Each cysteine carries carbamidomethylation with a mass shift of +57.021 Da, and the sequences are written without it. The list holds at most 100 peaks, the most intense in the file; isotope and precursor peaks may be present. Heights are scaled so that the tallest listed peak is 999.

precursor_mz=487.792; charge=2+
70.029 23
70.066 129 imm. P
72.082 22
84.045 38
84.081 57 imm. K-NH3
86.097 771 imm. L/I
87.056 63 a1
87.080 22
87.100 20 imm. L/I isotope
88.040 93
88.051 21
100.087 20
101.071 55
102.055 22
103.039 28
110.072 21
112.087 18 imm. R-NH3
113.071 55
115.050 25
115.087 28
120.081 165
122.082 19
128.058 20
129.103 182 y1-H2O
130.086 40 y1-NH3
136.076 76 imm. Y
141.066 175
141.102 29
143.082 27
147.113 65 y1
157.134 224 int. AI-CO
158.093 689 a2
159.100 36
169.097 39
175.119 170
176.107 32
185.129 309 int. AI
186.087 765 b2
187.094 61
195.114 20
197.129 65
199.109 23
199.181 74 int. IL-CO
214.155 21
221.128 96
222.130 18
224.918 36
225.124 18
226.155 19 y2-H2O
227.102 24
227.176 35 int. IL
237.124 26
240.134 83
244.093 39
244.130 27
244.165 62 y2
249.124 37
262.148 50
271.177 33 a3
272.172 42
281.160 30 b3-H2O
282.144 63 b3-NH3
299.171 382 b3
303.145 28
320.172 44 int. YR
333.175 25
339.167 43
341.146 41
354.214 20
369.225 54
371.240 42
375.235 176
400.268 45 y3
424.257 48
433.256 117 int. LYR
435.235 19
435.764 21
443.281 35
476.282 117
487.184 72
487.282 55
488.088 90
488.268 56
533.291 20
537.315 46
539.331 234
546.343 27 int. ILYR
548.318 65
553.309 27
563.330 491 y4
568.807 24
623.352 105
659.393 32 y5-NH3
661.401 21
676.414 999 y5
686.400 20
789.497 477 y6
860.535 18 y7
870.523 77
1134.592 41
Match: NAILYRPK 99%
Chemical formula: C45H75N13O11; Share of listed intensity explained: 65%; Backbone bonds with an ion: 7 of 7; Protein's organism: Saccharomyces cerevisiae; Neutral mass: 973.569 Da

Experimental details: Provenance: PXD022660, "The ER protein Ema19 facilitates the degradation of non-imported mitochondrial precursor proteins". The study covers Chlamydomonas reinhardtii and Saccharomyces cerevisiae. Recorded for this sample: material: cell lysate; medium: full medium with 2% glucose; extract: GFP-Trap co-immunoprecipitation, on-bead tryptic digest. Protease: trypsin. Acquired on Q Exactive HF. These are deconvoluted peaks, so an ion of higher charge, the precursor included, can appear at its 1+ m/z.